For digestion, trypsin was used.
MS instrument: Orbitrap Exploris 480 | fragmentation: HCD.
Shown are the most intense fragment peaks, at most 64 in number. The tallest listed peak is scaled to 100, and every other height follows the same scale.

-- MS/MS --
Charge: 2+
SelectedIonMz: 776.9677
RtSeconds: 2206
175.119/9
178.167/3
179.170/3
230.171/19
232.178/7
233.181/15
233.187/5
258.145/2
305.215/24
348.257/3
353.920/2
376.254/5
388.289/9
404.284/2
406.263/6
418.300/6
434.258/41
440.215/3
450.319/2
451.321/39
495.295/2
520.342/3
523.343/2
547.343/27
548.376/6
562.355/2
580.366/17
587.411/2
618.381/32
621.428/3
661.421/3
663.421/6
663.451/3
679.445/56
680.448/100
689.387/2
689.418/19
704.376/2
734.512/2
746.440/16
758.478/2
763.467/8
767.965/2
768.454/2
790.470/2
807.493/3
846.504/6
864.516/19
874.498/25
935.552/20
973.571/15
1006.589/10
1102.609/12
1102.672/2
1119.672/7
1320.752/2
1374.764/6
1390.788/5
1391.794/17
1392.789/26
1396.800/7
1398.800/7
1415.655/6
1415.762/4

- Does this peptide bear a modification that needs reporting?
  Yes, a TMTpro tag on the N-terminus and a TMTpro tag on K9.

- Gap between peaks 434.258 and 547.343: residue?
  That is a gap of 113.085, so it matches leucine or isoleucine (L/I) (residue mass 113.084).

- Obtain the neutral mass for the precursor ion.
  1551.921 Da, calculated as (m/z − 1.00728) × 2.

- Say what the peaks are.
  305.215 whole tag, 406.263 a1, 434.258 b1, 451.321 y1, 547.343 b2, 562.355 y2-H2O, 580.366 y2, 618.381 b3, 661.421 y3-H2O, 689.418 b4, 746.440 b5, 767.965 parent-H2O²⁺, 768.454 parent-NH3²⁺, 790.470 y4-NH3, 807.493 y4, 846.504 y5-H2O, 864.516 y5, 874.498 b6, 935.552 y6, 973.571 b7, 1006.589 y7, 1102.609 b8, 1119.672 y8

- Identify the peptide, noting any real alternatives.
  1. (tmtpro)-ELAAGQVEK(tmtpro) (0.99)

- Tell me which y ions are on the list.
  y1, y2, y4, y5, y6, y7 and y8.

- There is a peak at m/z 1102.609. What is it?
  m/z 1102.609 is labelled b8, which refers to the first 8 residues (ELAAGQVE), charge 1+.

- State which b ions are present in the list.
  b1, b2, b3, b4, b5, b6, b7 and b8.

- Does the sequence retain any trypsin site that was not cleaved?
  Count: 0.